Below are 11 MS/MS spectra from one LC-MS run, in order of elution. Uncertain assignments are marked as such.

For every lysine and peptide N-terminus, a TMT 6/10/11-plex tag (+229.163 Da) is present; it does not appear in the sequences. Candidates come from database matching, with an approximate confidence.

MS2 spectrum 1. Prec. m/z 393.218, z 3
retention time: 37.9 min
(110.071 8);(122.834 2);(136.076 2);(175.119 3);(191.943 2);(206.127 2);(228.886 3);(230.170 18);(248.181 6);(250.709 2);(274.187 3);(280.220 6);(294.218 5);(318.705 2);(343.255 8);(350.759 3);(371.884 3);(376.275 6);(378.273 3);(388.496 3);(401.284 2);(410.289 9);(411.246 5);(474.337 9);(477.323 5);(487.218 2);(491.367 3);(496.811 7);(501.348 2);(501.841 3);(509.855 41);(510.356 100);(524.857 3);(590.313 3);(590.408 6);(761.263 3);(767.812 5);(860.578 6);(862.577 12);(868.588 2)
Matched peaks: none made
Call: no reliable match

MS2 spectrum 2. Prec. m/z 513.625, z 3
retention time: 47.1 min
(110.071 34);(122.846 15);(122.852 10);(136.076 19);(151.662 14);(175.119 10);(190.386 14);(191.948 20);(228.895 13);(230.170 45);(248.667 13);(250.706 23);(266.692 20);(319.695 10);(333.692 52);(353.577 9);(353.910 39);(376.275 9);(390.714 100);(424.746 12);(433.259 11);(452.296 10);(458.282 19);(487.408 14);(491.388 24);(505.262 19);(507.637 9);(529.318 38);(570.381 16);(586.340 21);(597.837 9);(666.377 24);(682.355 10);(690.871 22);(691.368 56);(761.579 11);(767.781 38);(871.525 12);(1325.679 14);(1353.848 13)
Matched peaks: 136.076 = imm(Y) | 175.119 = y1 | 230.170 = tag ion | 266.692 = y2++ | 586.340 = b4 | 597.837 = y8++
Call: DGLAYEEKR, 0.65; another sequence or form, 0.35

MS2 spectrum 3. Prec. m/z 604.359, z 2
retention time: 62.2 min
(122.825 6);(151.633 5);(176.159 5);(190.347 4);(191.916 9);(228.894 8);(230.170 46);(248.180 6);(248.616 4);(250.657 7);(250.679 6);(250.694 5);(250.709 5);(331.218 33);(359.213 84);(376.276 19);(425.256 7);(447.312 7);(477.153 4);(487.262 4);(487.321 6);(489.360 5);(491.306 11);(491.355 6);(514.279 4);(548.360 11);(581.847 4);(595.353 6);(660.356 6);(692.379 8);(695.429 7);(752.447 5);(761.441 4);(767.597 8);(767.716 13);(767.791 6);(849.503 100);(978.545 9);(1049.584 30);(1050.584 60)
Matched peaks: 230.170 = tag ion | 331.218 = a1 | 359.213 = b1 | 376.276 = y1 | 425.256 = y6++ | 447.312 = y2 | 548.360 = y3 | 595.353 = parent-H2O++ | 660.356 = b4 | 695.429 = y4 | 752.447 = y5 | 849.503 = y6
Call: EPGFTAK, 0.95
Calculated monoisotopic mass: 1206.7014 Da
Cleavages seen: 6 of 6
Residues whose order the peaks leave open: none

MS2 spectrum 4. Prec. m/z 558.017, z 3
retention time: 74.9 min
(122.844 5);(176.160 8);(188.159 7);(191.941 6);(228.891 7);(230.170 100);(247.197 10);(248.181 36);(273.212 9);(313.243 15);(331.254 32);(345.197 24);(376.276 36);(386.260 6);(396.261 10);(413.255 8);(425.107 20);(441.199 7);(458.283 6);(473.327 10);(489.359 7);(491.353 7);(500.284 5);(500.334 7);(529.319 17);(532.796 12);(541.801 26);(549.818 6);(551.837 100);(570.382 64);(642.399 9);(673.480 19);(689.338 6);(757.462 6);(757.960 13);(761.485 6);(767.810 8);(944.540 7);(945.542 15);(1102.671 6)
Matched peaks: 230.170 = tag ion | 376.276 = y1 | 396.261 = b3++ | 473.327 = y2 | 551.837 = b6++ | 570.382 = y3 | 1102.671 = b6
Call: FGKPVDPPK, 0.35; another sequence or form, 0.65

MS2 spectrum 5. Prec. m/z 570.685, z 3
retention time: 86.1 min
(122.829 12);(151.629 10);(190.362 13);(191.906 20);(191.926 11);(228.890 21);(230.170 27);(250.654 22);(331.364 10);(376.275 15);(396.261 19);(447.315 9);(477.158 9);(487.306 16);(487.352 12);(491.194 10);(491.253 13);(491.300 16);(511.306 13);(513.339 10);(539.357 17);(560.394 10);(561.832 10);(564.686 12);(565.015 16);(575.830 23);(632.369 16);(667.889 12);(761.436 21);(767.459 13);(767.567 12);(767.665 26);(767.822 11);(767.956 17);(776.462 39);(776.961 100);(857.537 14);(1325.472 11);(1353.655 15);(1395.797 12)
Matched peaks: 230.170 = tag ion | 376.275 = y1 | 396.261 = b3++ | 447.315 = y2 | 511.306 = b5++ | 560.394 = y3 | 564.686 = parent-H2O+++ | 575.830 = b6++ | 632.369 = b7++ | 667.889 = b8++
Call: KGFTEELAK, 0.80; another sequence or form, 0.20

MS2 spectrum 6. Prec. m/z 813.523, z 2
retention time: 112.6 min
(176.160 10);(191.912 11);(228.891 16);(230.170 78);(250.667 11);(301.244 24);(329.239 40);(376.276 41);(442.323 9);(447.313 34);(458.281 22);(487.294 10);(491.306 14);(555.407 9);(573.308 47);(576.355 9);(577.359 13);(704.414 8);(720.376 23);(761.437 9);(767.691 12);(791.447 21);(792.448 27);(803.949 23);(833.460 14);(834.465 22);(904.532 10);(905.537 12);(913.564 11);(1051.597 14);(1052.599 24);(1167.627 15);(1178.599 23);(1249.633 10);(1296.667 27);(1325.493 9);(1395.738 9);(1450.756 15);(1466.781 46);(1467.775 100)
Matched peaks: none made
Call: unidentified

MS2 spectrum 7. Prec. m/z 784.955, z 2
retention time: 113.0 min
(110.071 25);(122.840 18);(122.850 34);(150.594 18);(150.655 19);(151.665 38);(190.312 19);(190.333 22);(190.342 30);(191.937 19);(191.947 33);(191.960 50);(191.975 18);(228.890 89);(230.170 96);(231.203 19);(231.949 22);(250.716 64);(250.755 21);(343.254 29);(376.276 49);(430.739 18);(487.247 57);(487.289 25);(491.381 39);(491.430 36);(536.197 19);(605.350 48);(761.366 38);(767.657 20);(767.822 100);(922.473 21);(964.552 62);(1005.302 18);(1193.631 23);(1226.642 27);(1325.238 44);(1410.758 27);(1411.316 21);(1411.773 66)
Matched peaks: 230.170 = tag ion | 343.254 = b1 | 376.276 = y1 | 605.350 = b3 | 922.473 = b6 | 964.552 = y7 | 1193.631 = b9 | 1226.642 = y9
Call: LFDSTESLAK, 0.50; another sequence or form, 0.50

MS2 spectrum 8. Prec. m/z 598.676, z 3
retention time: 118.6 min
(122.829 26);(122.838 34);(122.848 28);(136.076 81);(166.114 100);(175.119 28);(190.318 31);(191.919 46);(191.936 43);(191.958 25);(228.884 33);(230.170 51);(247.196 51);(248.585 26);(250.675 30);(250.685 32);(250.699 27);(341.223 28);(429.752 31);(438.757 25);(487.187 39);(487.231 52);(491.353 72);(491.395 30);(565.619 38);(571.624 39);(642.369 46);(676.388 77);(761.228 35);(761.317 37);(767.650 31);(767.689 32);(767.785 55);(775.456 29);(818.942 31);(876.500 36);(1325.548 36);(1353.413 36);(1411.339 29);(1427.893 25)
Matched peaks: 136.076 = imm(Y) | 166.114 = y2++ | 175.119 = y1 | 230.170 = tag ion | 642.369 = y5 | 676.388 = b4 | 775.456 = b5 | 876.500 = b6
Call: LGFEVTYLPVDRR, 0.85; another sequence or form, 0.15
Calculated monoisotopic mass: 1793.0039 Da
Cleavages seen: 6 of 12
Residues whose order the peaks leave open: L1-E4, Y7-L8, P9-D11

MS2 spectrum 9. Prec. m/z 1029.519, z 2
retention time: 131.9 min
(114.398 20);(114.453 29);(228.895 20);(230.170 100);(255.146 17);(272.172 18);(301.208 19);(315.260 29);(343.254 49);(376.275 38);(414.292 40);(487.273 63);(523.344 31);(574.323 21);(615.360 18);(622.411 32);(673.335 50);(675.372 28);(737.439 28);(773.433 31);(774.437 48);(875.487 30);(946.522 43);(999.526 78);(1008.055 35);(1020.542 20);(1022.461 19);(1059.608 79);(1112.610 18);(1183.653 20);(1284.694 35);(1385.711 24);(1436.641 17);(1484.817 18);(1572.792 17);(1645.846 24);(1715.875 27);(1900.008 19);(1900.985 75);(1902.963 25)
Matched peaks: none made
Call: none found

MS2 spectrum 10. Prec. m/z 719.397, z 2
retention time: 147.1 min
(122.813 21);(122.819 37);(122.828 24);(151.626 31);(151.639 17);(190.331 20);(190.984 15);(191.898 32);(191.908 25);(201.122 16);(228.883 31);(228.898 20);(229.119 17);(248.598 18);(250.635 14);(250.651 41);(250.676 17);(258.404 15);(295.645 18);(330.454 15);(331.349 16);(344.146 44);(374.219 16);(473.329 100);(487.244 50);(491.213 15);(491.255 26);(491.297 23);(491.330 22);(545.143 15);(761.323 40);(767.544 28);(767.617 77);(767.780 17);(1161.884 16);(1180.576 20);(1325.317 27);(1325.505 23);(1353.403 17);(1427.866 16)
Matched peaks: none made
Call: no peptide assigned

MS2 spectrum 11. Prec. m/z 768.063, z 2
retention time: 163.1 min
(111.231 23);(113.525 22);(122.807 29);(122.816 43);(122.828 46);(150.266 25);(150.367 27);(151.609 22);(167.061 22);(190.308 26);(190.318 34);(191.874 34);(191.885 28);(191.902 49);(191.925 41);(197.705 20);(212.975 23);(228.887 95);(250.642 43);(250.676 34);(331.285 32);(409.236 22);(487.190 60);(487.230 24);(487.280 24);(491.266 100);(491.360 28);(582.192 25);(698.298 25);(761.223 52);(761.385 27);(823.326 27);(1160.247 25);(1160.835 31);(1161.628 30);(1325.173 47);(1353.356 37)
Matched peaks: none made
Call: none found

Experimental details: Sample: Lacticaseibacillus rhamnosus. Experimental condition: strain: BS-Pro-8 (KCTC 15876BP); material: bacterial vesicles (extracellular vesicles and cell-derived vesicles, pooled); method: TMT 6-plex, nano-LC C18, Orbitrap Exploris 480; tmt channels: extracellular vesicles and cell-derived vesicles. Digestion protease: trypsin. Precursors were fragmented using HCD.